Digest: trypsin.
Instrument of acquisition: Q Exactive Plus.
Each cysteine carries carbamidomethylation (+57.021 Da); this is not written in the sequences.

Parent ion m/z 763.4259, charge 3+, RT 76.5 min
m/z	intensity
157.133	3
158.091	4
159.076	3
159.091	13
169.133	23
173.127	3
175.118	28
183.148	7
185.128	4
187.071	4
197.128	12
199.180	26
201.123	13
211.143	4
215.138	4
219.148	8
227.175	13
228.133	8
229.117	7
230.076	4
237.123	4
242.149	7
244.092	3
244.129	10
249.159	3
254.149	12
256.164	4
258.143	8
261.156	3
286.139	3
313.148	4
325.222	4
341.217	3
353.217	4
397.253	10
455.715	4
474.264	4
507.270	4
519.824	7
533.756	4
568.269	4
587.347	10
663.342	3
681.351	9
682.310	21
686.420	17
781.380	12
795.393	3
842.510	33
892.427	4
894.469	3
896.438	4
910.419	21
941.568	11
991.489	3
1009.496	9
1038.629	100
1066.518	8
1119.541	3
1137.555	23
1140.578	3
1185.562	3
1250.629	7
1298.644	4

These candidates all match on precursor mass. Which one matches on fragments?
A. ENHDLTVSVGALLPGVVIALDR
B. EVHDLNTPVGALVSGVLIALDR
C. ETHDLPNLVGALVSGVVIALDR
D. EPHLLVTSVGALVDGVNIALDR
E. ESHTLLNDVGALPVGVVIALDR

E, i.e. ESHTLLNDVGALPVGVVIALDR. Matched b and y ion counts: 6 for A, 4 for B, 5 for C, 3 for D and 18 for E.

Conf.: high
Fragment ions: y1 = 175.12; y4 = 474.26; y5 = 587.35; y6 = 686.42; y8 = 842.51; y9 = 941.57; y10 = 1038.63; y10²⁺ = 519.82; b5 = 568.27; b6 = 681.35; b7 = 795.39; b8 = 910.42; b8²⁺ = 455.72; b9 = 1009.50; b10 = 1066.52; b10²⁺ = 533.76; b11 = 1137.56; b12 = 1250.63; y1-NH3 = 158.09; b6-H2O = 663.34; b8-H2O = 892.43; b9-H2O = 991.49; b11-H2O = 1119.54; internal AL-CO = 157.13; internal PV-CO = 169.13; internal LP-CO = 183.15; internal AL = 185.13; internal PV = 197.13; internal LL-CO = 199.18; internal LD-CO = 201.12; internal LP = 211.14; internal TL = 215.14; internal LL = 227.18; internal LN = 228.13; internal LD = 229.12; internal ND = 230.08; internal GAL = 242.15; internal PVG = 254.15; internal VGV = 256.16; internal LLN = 341.22; internal PVGV = 353.22